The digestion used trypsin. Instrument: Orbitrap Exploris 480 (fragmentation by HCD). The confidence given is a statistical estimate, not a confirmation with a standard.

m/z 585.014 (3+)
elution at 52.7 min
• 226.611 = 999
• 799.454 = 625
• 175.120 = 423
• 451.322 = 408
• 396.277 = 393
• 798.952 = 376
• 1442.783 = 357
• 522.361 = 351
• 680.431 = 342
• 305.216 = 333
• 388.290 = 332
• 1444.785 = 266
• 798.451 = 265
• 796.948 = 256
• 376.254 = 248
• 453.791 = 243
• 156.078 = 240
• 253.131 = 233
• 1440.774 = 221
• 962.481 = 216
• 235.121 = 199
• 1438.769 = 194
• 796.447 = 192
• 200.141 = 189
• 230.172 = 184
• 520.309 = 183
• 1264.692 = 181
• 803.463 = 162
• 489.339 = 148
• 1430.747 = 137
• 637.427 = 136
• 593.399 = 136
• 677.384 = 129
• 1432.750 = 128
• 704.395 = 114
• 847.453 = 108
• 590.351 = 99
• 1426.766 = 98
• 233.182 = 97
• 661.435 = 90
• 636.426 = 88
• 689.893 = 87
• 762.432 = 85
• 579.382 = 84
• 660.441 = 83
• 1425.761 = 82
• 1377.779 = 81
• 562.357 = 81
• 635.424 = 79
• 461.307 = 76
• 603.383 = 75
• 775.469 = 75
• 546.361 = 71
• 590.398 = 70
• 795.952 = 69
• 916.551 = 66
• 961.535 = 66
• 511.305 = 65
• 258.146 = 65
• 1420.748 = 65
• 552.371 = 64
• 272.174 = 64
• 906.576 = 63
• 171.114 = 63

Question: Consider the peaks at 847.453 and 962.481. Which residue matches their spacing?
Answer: Taking the difference yields 115.028, in agreement with aspartate (D), residue mass 115.027.

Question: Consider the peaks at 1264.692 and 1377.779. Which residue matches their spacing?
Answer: The separation is 113.087, consistent with leucine or isoleucine (L/I) at residue mass 113.084.

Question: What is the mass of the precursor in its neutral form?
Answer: Neutral mass = 3 × (m/z − 1.00728) = 1752.020 Da.

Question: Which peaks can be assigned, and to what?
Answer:
m/z 175.120: y1+
m/z 396.277: y4++
m/z 906.576: y5+
m/z 453.791: y5++
m/z 511.305: y6++
m/z 1264.692: y9+
m/z 1377.779: y10+
m/z 376.254: b1+
m/z 489.339: b2+
m/z 546.361: b3+
m/z 603.383: b4+
m/z 847.453: b6+
m/z 962.481: b7+
m/z 590.398: y2-NH3+
m/z 661.435: y3-NH3+
m/z 305.216: cleaved tag

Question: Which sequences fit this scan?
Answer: {"[TMTpro]-ALGGEDDLAK[TMTpro]R": "99%"}

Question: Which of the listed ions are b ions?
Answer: b1, b2, b3, b4, b6 and b7.